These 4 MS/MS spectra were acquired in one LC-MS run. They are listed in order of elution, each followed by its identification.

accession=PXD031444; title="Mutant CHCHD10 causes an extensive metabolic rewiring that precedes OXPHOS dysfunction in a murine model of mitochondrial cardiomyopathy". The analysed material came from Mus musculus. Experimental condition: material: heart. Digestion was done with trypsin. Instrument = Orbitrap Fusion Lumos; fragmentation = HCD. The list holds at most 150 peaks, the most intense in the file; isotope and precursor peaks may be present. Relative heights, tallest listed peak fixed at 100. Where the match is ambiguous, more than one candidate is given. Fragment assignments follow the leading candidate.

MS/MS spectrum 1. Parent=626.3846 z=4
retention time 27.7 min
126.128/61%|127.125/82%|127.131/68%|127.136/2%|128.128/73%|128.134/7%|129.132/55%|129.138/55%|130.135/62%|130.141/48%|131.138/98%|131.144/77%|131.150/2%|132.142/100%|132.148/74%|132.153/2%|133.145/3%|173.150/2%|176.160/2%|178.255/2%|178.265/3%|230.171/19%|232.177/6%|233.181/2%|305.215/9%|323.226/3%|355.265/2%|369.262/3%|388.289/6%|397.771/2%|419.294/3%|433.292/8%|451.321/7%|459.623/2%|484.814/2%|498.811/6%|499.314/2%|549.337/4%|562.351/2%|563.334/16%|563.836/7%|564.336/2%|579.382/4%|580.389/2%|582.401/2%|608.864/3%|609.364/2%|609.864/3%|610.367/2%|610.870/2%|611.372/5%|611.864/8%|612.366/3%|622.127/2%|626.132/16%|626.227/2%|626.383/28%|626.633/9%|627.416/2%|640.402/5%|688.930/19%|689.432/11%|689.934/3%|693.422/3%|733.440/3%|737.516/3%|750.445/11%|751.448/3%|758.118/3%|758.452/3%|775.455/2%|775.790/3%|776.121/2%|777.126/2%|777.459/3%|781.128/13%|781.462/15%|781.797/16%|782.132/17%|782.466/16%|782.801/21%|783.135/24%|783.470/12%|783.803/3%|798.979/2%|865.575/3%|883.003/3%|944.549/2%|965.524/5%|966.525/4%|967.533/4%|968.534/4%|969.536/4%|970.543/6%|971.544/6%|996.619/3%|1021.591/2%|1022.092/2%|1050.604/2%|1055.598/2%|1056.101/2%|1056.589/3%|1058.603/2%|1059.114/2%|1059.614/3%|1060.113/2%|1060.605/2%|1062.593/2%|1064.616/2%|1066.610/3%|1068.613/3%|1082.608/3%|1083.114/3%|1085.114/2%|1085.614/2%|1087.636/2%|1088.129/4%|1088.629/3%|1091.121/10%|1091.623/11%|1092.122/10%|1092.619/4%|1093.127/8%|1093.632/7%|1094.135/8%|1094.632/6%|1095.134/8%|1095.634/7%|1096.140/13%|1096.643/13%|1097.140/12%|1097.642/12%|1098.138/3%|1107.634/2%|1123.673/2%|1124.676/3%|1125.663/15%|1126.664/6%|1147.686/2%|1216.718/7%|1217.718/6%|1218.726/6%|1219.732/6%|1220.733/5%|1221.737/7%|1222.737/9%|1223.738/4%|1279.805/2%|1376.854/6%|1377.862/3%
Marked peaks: 451.321 = y1 +K[+304.2071]; 579.382 = y2 +Q; 693.422 = y3 +N; 750.445 = y4 +G; 1279.805 = y6 +PK[+304.2071]; 640.402 = y6(2+); 1376.854 = y7 +P; 688.930 = y7(2+); 459.623 = y7(3+); 883.003 = y11(2+); 737.516 = b1 +[+304.2071]-K[+304.2071]; 369.262 = b1(2+); 397.771 = b2(2+) +G; 865.575 = b3 +A; 433.292 = b3(2+); 996.619 = b4 +M; 498.811 = b4(2+); 1125.663 = b5 +E; 563.334 = b5(2+); 611.864 = b6(2+) +P; 562.351 = y2-NH3; 626.132 = prec(4+); 627.416 = internal PPK[+304.2071]; 305.215 = whole tag; 126.128 = reporter; 127.125 = reporter; 127.131 = reporter; 127.136 = reporter; 128.128 = reporter; 128.134 = reporter; 129.132 = reporter; 129.138 = reporter; 130.135 = reporter; 130.141 = reporter; 131.138 = reporter; 131.144 = reporter; 131.150 = reporter; 132.142 = reporter; 132.148 = reporter; 132.153 = reporter; 133.145 = reporter; 499.314 = b4(2+) iso1; 563.836 = b5(2+) iso1; 564.336 = b5(2+) iso2; 580.389 = y2 iso1; 612.366 = b6(2+) iso1; 626.383 = prec(4+) iso1; 626.633 = prec(4+) iso2; 689.432 = y7(2+) iso1; 689.934 = y7(2+) iso2; 751.448 = y4 iso1; 1126.664 = b5 iso1; 1377.862 = y7 iso1
Putative peptide: [+304.2071]-K[+304.2071]GAMEPPK[+304.2071]GNQK[+304.2071] selected as M+1 - 99%
Modified residues: a TMTpro tag on the N-terminus, a TMTpro tag on K1, a TMTpro tag on K8 and a TMTpro tag on K12; Elemental formula: C86[13C]28H193N21[15N]8O29S; Calculated monoisotopic mass: 2500.4942 Da; Observed mass: 2501.509 Da (M+1 peak); Stretches of unproven order: P7-K8

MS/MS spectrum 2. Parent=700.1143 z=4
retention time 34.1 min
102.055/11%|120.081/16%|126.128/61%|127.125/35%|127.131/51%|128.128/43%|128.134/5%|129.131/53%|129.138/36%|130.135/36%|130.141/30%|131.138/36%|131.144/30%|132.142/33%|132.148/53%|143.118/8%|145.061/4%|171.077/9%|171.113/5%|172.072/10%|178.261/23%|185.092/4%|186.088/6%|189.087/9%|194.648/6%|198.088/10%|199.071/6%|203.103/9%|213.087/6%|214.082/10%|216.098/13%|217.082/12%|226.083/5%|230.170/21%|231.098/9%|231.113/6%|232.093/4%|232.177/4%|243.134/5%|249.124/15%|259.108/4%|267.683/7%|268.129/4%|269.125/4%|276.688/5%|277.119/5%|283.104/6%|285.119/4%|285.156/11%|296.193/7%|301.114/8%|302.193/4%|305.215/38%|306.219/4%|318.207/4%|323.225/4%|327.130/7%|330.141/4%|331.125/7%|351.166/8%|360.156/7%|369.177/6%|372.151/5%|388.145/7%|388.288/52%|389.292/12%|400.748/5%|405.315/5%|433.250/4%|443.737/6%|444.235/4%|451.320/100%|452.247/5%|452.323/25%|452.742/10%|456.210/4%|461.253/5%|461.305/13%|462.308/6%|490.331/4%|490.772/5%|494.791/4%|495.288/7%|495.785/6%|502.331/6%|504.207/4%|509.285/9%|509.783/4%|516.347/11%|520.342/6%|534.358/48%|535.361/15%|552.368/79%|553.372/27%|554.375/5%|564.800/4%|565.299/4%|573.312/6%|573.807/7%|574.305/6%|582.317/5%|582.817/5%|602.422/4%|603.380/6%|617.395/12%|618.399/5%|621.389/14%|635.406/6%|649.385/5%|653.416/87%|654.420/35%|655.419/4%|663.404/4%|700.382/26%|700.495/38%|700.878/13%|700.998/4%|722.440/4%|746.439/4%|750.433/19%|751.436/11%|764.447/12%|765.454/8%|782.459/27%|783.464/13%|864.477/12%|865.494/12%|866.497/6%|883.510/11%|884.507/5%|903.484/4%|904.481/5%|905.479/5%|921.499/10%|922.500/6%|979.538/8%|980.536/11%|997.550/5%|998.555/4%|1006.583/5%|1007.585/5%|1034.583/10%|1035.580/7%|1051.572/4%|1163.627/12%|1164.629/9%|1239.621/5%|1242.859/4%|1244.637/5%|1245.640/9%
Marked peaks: 451.320 = y1 +K[+304.2071]; 552.368 = y2 +T; 276.688 = y2(2+); 653.416 = y3 +T; 782.459 = y4 +E; 883.510 = y5 +T; 997.550 = y6 +N; 534.358 = b2 +TK[+304.2071]; 267.683 = b2(2+); 621.389 = b3 +S; 750.433 = b4 +E; 864.477 = b5 +N; 921.499 = b6 +G; 461.253 = b6(2+); 1034.583 = b7 +L; 1163.627 = b8 +E; 582.317 = b8(2+); 635.406 = y3-H2O; 318.207 = y3-H2O(2+); 764.447 = y4-H2O; 865.494 = y5-H2O; 433.250 = y5-H2O(2+); 979.538 = y6-H2O; 516.347 = b2-H2O; 603.380 = b3-H2O; 302.193 = b3-H2O(2+); 903.484 = b6-H2O; 452.247 = b6-H2O(2+); 452.742 = b6-NH3(2+); 509.285 = b7-NH3(2+); 573.312 = b8-H2O(2+); 573.807 = b8-NH3(2+); 722.440 = a4; 1006.583 = a7; 143.118 = internal GL-CO; 145.061 = internal SG; 171.077 = internal TS-H2O; 171.113 = internal GL; 172.072 = internal NG; 185.092 = internal TT-H2O; 186.088 = internal AN; 189.087 = internal TS; 198.088 = internal NT-H2O; 199.071 = internal SE-H2O; 203.103 = internal TT; 213.087 = internal TE-H2O; 214.082 = internal SSG-H2O; 216.098 = internal NT; 217.082 = internal SE; 231.098 = internal TE; 231.113 = internal FT-H2O; 232.093 = internal SSG; 243.134 = internal LE; 249.124 = internal FT; 259.108 = internal EF-H2O; 277.119 = internal EF; 283.104 = internal ENG-H2O; 285.156 = internal NGL; 301.114 = internal ENG; 330.141 = internal GSAN; 331.125 = internal SEN; 388.145 = internal SENG; 502.331 = internal K[+304.2071]S-H2O; 520.342 = internal K[+304.2071]S; 649.385 = internal K[+304.2071]SE; 102.055 = imm. E; 120.081 = imm. F; 305.215 = whole tag; 126.128 = reporter; 127.125 = reporter; 127.131 = reporter; 128.128 = reporter; 128.134 = reporter; 129.131 = reporter; 129.138 = reporter; 130.135 = reporter; 130.141 = reporter; 131.138 = reporter; 131.144 = reporter; 132.142 = reporter; 132.148 = reporter; 306.219 = whole tag iso1; 452.323 = y1 iso1; 509.783 = b7-NH3(2+) iso1; 535.361 = b2 iso1; 553.372 = y2 iso1; 554.375 = y2 iso2; 574.305 = b8-NH3(2+) iso1; 582.817 = b8(2+) iso1; 654.420 = y3 iso1; 655.419 = y3 iso2; 751.436 = b4 iso1; 765.454 = y4-H2O iso1; 783.464 = y4 iso1; 866.497 = y5-H2O iso1; 884.507 = y5 iso1; 904.481 = b6-H2O iso1; 905.479 = b6-H2O iso2; 922.500 = b6 iso1; 998.555 = y6 iso1; 1007.585 = a7 iso1; 1035.580 = b7 iso1; 1164.629 = b8 iso1
Putative peptide: TK[+304.2071]SENGLEFTSSGSANTETTK[+304.2071] - 99%
Modified residues: a TMTpro tag on K2 and a TMTpro tag on K21; Elemental formula: C105[13C]14H195N27[15N]4O45; Calculated monoisotopic mass: 2796.4274 Da; Precursor mass error: +0.2 ppm; Observed mass: 2796.428 Da; Stretches of unproven order: T1-K2, F9-A15

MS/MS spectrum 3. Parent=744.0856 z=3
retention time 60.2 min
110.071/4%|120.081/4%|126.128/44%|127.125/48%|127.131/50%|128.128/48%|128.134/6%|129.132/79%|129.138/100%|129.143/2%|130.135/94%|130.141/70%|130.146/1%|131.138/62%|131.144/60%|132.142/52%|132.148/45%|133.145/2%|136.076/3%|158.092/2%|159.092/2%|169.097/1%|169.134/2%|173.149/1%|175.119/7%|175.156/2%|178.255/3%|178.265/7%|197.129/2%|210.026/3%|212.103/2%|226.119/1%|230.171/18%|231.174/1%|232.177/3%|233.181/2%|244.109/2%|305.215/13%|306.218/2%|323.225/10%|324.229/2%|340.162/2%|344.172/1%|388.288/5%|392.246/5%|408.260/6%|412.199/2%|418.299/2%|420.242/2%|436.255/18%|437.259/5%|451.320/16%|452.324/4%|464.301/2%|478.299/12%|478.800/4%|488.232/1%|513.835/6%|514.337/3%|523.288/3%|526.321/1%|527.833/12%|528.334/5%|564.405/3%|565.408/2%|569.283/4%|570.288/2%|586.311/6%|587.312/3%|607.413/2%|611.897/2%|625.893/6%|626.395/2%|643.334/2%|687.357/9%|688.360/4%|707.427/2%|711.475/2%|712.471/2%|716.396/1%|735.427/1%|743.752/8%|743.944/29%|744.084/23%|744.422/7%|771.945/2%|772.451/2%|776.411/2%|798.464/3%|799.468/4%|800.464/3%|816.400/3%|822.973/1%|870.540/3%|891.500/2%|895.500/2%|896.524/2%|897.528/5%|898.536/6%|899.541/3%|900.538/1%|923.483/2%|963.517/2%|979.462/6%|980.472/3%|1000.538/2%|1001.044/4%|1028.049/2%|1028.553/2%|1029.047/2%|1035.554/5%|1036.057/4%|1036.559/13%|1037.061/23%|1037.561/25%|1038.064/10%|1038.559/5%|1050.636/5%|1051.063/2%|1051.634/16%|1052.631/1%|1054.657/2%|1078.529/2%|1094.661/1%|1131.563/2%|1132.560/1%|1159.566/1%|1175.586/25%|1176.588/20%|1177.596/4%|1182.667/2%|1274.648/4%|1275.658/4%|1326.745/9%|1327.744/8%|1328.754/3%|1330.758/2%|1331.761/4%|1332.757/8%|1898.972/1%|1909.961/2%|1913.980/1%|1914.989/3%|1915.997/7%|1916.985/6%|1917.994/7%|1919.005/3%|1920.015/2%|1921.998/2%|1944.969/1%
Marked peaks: 175.119 = y1 +R; 586.311 = y5; 687.357 = y6 +T; 816.400 = y7 +E; 979.462 = y8 +Y; 1078.529 = y9 +V; 1175.586 = y10 +P; 1274.648 = y11 +V; 392.246 = b1 +[+304.2071]-S; 523.288 = b2 +M; 478.299 = b3(2+) +K[+304.2071]; 1054.657 = b4 +V; 527.833 = b4(2+); 625.893 = b6(2+) +PV; 707.427 = b7(2+) +Y; 771.945 = b8(2+) +E; 158.092 = y1-NH3; 344.172 = y2-NH3; 569.283 = y5-NH3; 743.752 = prec(3+); 226.119 = internal PAG; 412.199 = internal PAGW; 136.076 = imm. Y; 159.092 = imm. W; 305.215 = whole tag; 126.128 = reporter; 127.125 = reporter; 127.131 = reporter; 128.128 = reporter; 128.134 = reporter; 129.132 = reporter; 129.138 = reporter; 129.143 = reporter; 130.135 = reporter; 130.141 = reporter; 130.146 = reporter; 131.138 = reporter; 131.144 = reporter; 132.142 = reporter; 132.148 = reporter; 133.145 = reporter; 306.218 = whole tag iso1; 478.800 = b3(2+) iso1; 528.334 = b4(2+) iso1; 570.288 = y5-NH3 iso1; 587.312 = y5 iso1; 626.395 = b6(2+) iso1; 688.360 = y6 iso1; 744.084 = prec(3+) iso1; 744.422 = prec(3+) iso2; 772.451 = b8(2+) iso1; 980.472 = y8 iso1; 1176.588 = y10 iso1; 1177.596 = y10 iso2; 1275.658 = y11 iso1
Putative peptide: [+304.2071]-SMK[+304.2071]VPVYETPAGWR selected as M+1 - 99%
Modified residues: a TMTpro tag on the N-terminus and a TMTpro tag on K3; Elemental formula: C90[13C]14H163N21[15N]4O26S; Calculated monoisotopic mass: 2228.2273 Da; Observed mass: 2229.235 Da (M+1 peak); Stretches of unproven order: P10-W13

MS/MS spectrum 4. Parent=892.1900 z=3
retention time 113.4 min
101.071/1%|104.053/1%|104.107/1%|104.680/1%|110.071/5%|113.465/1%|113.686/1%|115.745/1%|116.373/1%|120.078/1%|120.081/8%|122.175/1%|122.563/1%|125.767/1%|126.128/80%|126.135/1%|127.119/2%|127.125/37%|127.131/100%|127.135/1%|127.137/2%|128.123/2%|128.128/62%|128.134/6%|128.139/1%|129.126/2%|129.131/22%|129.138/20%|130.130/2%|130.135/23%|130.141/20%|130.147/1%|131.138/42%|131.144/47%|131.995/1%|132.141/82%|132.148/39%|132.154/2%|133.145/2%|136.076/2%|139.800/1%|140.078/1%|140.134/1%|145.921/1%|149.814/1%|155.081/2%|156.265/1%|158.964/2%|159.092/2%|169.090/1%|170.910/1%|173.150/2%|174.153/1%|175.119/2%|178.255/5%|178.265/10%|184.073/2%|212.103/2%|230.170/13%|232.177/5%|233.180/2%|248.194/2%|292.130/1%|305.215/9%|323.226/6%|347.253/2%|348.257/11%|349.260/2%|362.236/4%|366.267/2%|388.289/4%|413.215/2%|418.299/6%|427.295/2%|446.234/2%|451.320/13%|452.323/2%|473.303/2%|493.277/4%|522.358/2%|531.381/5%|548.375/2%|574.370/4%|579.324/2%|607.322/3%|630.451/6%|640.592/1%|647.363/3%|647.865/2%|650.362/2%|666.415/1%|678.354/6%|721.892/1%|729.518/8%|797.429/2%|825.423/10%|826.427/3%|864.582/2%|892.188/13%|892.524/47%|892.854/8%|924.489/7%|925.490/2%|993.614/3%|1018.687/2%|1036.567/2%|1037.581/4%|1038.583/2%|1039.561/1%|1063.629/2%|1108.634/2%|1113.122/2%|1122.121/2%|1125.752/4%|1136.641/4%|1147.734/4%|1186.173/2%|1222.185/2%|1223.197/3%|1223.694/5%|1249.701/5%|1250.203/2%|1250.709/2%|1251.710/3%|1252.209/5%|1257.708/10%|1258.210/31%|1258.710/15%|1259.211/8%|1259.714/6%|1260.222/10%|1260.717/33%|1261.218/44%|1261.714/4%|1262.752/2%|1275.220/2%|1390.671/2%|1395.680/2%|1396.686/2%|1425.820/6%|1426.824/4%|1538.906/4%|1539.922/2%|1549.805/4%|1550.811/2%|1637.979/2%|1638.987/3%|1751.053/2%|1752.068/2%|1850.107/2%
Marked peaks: 451.320 = y1 +K[+304.2071]; 1125.752 = y4 +EIK[+304.2071]; 1262.752 = y5 +D[+21.9819]; 1425.820 = y6 +Y; 1538.906 = y7 +L; 1637.979 = y8 +V; 1751.053 = y9 +L; 1850.107 = y10 +V; 362.236 = b1 +[+304.2071]-G; 493.277 = b2 +M; 607.322 = b4 +GG; 678.354 = b5 +A; 825.423 = b6 +F; 924.489 = b7 +V; 1037.581 = b8 +L; 1136.641 = b9 +V; 1549.805 = b12 +LYD[+21.9819]; 579.324 = a4; 650.362 = a5; 797.429 = a6; 892.188 = prec(3+); 104.053 = imm. M; 120.081 = imm. F; 136.076 = imm. Y; 305.215 = whole tag; 126.128 = reporter; 126.135 = reporter; 127.119 = reporter; 127.125 = reporter; 127.131 = reporter; 127.135 = reporter; 127.137 = reporter; 128.123 = reporter; 128.128 = reporter; 128.134 = reporter; 128.139 = reporter; 129.126 = reporter; 129.131 = reporter; 129.138 = reporter; 130.130 = reporter; 130.135 = reporter; 130.141 = reporter; 130.147 = reporter; 131.138 = reporter; 131.144 = reporter; 132.141 = reporter; 132.148 = reporter; 132.154 = reporter; 133.145 = reporter; 452.323 = y1 iso1; 826.427 = b6 iso1; 925.490 = b7 iso1; 1038.583 = b8 iso1; 1426.824 = y6 iso1; 1539.922 = y7 iso1; 1550.811 = b12 iso1; 1638.987 = y8 iso1; 1752.068 = y9 iso1
Putative peptide: [+304.2071]-GMGGAFVLVLYDEIK[+304.2071]K[+304.2071] with a sodium ion in place of a proton (+21.982 Da) (unlocalised) - 90%
Observed mass: 2673.548 Da